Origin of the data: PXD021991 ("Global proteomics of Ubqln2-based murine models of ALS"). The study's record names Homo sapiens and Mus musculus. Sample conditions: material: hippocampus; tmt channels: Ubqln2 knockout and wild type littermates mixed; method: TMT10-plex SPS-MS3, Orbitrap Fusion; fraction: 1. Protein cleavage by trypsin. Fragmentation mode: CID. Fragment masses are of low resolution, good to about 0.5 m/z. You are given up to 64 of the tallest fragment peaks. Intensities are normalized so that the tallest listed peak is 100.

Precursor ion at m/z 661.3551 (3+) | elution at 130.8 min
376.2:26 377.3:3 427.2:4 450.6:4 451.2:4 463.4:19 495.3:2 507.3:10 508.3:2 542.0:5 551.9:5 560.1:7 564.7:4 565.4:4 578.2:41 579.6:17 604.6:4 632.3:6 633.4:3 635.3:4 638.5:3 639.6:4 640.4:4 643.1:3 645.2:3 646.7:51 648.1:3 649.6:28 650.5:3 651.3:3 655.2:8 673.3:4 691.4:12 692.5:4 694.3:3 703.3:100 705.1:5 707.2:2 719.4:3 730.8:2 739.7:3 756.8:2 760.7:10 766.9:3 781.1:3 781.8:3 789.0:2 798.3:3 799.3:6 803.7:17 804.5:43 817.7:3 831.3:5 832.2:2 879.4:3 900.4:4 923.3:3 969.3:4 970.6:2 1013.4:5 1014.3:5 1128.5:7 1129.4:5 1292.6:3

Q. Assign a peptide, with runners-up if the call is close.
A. [+229.1629]-C[+57.0215]WQPVIDYIDSK[+229.1629] (confidence 0.99)

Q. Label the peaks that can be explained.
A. y1 (376.2); y1 iso1 (377.3); y2 (463.4); b6++ (507.3); y3 (578.2); b8++ (646.7); y4 (691.4); y4 iso1 (692.5); b9++ (703.3); b10++ (760.7); b11++ (803.7); b5 (900.4); y6 (969.3); b6 (1013.4); b7 (1128.5); b7 iso1 (1129.4)

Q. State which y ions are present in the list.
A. y1, y2, y3, y4 and y6.

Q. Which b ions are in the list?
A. b5, b6, b7, b8, b9, b10 and b11.

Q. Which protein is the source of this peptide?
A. Septin-7 (SEPTIN7, Q16181, Homo sapiens), residues 126 to 137; the same sequence is also encoded elsewhere (other genes: 1).